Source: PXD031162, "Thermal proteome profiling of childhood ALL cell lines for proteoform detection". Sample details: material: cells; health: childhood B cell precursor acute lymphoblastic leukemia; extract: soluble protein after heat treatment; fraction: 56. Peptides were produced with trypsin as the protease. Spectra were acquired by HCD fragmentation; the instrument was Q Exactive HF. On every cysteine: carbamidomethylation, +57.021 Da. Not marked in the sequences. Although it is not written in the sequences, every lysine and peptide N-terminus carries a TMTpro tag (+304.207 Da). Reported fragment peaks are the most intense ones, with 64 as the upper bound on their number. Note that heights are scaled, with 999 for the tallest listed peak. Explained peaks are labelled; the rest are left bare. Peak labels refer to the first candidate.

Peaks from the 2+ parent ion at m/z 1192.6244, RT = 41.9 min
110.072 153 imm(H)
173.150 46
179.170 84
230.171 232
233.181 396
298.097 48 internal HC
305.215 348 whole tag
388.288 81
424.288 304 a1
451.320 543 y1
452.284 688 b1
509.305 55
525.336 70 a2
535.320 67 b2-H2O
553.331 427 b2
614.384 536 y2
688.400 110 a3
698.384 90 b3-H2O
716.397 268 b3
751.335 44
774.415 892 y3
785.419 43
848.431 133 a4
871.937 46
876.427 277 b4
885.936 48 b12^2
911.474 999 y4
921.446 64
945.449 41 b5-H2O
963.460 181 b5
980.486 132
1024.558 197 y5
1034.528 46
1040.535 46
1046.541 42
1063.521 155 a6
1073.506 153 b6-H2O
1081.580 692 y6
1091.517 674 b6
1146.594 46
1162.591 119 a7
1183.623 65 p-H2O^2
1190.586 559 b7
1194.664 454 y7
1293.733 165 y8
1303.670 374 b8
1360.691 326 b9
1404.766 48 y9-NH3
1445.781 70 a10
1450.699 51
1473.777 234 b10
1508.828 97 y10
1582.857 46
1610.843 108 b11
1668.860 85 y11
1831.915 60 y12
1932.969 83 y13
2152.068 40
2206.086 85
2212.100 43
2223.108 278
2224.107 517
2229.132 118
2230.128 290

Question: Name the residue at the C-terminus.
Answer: Lysine [K].

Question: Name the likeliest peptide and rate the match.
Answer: FTYCSQVLGLHCYK, 99%

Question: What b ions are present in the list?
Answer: b1, b2, b3, b4, b5, b6, b7, b8, b9, b10, b11 and b12.

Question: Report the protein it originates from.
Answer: E3 ubiquitin/ISG15 ligase TRIM25 (TRIM25, Q14258), residues 495 to 508.